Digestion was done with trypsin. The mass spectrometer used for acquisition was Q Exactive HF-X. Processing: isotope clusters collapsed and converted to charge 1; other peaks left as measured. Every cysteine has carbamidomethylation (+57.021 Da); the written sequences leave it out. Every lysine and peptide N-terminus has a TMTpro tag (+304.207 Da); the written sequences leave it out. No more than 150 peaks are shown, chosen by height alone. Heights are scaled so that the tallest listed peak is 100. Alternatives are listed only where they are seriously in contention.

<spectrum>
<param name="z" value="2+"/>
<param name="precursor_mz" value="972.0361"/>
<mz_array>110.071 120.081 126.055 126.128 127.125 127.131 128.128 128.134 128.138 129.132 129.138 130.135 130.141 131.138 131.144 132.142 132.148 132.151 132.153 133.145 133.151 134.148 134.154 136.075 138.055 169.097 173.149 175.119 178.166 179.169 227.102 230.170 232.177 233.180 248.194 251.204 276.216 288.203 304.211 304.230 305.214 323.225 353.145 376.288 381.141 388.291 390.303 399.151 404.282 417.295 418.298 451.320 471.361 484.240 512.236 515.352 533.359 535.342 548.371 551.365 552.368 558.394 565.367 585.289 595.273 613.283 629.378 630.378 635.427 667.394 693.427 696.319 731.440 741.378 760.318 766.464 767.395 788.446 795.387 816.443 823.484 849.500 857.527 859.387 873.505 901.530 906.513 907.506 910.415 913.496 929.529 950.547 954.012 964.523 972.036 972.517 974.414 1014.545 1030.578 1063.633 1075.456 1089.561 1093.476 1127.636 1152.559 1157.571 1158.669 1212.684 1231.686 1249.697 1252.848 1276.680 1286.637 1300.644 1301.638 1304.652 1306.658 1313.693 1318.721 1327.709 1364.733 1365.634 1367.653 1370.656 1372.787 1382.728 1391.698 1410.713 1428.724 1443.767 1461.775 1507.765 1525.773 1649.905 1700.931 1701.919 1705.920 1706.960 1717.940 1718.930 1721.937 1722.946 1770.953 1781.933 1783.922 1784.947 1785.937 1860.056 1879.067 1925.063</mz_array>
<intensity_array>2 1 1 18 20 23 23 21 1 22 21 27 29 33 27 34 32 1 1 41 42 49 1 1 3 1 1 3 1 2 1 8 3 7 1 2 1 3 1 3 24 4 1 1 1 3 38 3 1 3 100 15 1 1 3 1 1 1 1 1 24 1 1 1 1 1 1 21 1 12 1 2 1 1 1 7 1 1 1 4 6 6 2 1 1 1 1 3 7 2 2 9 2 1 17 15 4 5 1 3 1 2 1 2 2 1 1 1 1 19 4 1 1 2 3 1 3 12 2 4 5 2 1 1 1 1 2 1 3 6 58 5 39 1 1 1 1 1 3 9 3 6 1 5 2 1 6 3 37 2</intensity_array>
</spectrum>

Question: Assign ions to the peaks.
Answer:
m/z 451.320: y1+
m/z 552.368: y2+
m/z 667.394: y3+
m/z 766.464: y4+
m/z 913.496: y5+
m/z 1014.545: y6+
m/z 1127.636: y7+
m/z 1313.693: y9+
m/z 1428.724: y10+
m/z 1525.773: y11+
m/z 418.298: b1+
m/z 515.352: b2+
m/z 630.378: b3+
m/z 816.443: b5+
m/z 929.529: b6+
m/z 1030.578: b7+
m/z 1276.680: b9+
m/z 1391.698: b10+
m/z 535.342: y2-NH3+
m/z 849.500: y5-CH4SO+
m/z 950.547: y6-CH4SO+
m/z 1063.633: y7-CH4SO+
m/z 1249.697: y9-CH4SO+
m/z 1410.713: y10-H2O+
m/z 1461.775: y11-CH4SO+
m/z 1507.765: y11-H2O+
m/z 1212.684: b9-CH4SO+
m/z 1327.709: b10-CH4SO+
m/z 390.303: a1+
m/z 788.446: a5+
m/z 901.530: a6+
m/z 972.036: precursor++
m/z 399.151: int. PN[+0.9840]GE
m/z 512.236: int. PN[+0.9840]GEI
m/z 613.283: int. PN[+0.9840]GEIT
m/z 305.214: cleaved tag
m/z 126.128: reporter
m/z 127.125: reporter
m/z 127.131: reporter
m/z 128.128: reporter
m/z 128.134: reporter
m/z 128.138: reporter
m/z 129.132: reporter
m/z 129.138: reporter
m/z 130.135: reporter
m/z 130.141: reporter
m/z 131.138: reporter
m/z 131.144: reporter
m/z 132.142: reporter
m/z 132.148: reporter
m/z 132.151: reporter
m/z 132.153: reporter
m/z 133.145: reporter
m/z 133.151: reporter
m/z 134.148: reporter
m/z 134.154: reporter

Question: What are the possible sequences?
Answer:
1. IPN[+0.9840]GEITM[+15.9949]VDTK (0.99)

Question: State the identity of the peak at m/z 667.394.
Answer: m/z 667.394 is due to y3+, that is, the last 3 residues (DTK), charge 1+.